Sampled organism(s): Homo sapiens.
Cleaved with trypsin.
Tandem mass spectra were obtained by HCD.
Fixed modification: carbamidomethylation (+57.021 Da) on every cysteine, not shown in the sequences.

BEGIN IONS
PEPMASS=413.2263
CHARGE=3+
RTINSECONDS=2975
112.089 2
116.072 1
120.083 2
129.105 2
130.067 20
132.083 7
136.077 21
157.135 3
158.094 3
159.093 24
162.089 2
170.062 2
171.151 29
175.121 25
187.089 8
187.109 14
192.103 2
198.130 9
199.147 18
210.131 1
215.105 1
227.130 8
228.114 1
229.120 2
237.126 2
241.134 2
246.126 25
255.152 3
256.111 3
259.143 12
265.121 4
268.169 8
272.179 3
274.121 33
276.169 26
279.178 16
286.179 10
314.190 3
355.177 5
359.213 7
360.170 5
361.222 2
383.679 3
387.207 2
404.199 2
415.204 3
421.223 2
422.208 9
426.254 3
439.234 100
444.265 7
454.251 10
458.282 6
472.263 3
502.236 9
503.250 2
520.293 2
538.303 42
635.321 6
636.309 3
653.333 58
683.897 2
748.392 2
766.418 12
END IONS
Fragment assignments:
y1	175.121
y2	276.169
y3	439.234
y4	538.303
y5	653.333
y6	766.418
b2	199.147
b3	286.179
b4	472.263
y1-NH3	158.094
y2-NH3	259.143
y3-H2O	421.223
y3-NH3	422.208
y4-H2O	520.293
y5-H2O	635.321
y5-NH3	636.309
b3-H2O	268.169
b4-H2O	454.251
a2	171.151
a4	444.265
internal-VS	187.109
internal-DV	215.105
internal-ID	229.120
internal-YT-CO	237.126
internal-SW-CO	246.126
internal-SW-H2O	256.111
internal-YT	265.121
internal-SW	274.121
internal-SWI	387.207
internal-WID	415.204
internal-SWID	502.236
imm(R-NH3)	112.089
imm(Y)	136.077
imm(W)	159.093
Peptide call: VVSWIDVYTR 99%
Mods: none | Calculated mass: 1236.6503 Da | Matched intensity: 80% | Bond coverage: 8 of 9 | Protein's organism: Homo sapiens